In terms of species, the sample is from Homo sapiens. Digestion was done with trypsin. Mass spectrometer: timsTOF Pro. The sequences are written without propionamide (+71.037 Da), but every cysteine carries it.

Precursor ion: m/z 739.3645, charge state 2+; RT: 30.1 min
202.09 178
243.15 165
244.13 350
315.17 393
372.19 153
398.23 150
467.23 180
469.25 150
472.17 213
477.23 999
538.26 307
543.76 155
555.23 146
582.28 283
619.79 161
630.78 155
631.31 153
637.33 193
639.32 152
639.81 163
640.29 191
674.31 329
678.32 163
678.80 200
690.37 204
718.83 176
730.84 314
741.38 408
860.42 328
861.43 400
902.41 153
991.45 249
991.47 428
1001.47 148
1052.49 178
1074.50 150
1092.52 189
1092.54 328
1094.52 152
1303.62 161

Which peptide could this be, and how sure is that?
LSNATMHFVSENK (confidence 0.99)

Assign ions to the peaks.
y2-H2O 243.15
y2-NH3 244.13
b3 315.17
y3-H2O 372.19
b5-H2O 469.25
y4 477.23
y9-NH3++ 538.26
y10++ 582.28
y11-NH3++ 630.78
y12-NH3++ 674.31
prec-NH3++ 730.84
y7 860.42
b8 902.41
y8 991.47
b9 1001.47
y9-H2O 1074.50
y9 1092.52

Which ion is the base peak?
What appears at m/z 477.23 is y4, namely the last 4 residues (SENK), charge 1+.

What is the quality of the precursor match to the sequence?
The error is +7.7 ppm relative to the theoretical m/z of 739.3588.

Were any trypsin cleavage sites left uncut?
Missed cleavages: none.

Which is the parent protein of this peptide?
CYFIP-related Rac1 interactor A (CYRIA, Q9H0Q0), residues 200 to 212.